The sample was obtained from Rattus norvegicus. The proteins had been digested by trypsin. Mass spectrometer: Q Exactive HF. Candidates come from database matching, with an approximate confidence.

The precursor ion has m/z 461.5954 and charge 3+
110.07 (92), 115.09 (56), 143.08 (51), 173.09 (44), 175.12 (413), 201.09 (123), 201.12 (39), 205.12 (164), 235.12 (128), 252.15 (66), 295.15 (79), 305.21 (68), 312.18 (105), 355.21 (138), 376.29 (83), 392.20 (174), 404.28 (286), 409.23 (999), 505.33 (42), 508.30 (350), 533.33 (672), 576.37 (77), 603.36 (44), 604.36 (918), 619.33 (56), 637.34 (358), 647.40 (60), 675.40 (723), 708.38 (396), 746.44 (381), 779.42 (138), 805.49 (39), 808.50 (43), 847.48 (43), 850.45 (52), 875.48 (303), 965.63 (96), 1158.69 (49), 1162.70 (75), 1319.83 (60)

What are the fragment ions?
409.23: y3 | 604.36: b3 | 675.40: b4 | 533.33: b2 | 175.12: y1 | 708.38: y6 | 746.44: b5 | 637.34: y5 | 508.30: y4 | 875.48: b6 | 404.28: b1 | 392.20: y3-NH3 | 205.12: y3^2+ | 779.42: y7 | 235.12: int(PH) | 201.09: int(EA) | 312.18: y2 | 110.07: imm H | 376.29: a1 | 295.15: y2-NH3 | 576.37: a3 | 305.21: tag ion | 647.40: a4 | 115.09: int(AA-CO) | 619.33: y5-H2O | 850.45: y8 | 143.08: int(AA) | 173.09: int(EA-CO) | 847.48: a6 | 505.33: a2

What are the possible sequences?
[TMTpro]-VEAAAEVPHR - 0.99